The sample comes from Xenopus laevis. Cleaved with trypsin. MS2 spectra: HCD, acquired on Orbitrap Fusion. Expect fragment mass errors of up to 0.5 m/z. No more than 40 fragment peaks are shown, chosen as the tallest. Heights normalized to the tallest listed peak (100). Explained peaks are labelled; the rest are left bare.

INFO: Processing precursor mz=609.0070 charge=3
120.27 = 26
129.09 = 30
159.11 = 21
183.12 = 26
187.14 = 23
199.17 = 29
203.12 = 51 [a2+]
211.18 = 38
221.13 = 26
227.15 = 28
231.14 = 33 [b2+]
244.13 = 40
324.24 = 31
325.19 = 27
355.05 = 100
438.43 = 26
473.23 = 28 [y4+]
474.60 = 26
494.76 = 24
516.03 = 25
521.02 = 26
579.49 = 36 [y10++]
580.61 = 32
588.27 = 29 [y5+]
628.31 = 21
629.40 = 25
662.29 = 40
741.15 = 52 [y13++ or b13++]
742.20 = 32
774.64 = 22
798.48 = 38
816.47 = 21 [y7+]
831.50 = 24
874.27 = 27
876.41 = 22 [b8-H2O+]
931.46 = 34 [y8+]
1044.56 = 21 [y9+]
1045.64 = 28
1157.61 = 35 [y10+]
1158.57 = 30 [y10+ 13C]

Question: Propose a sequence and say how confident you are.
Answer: TENPLILIDEVDKLGR - almost certain

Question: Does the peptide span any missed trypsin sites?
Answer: Missed sites: 1, after K13.

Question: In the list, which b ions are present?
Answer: b2.

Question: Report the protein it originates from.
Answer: Lon protease homolog, mitochondrial (lonp1.L, A0A1L8HXB6), residues 605 to 620.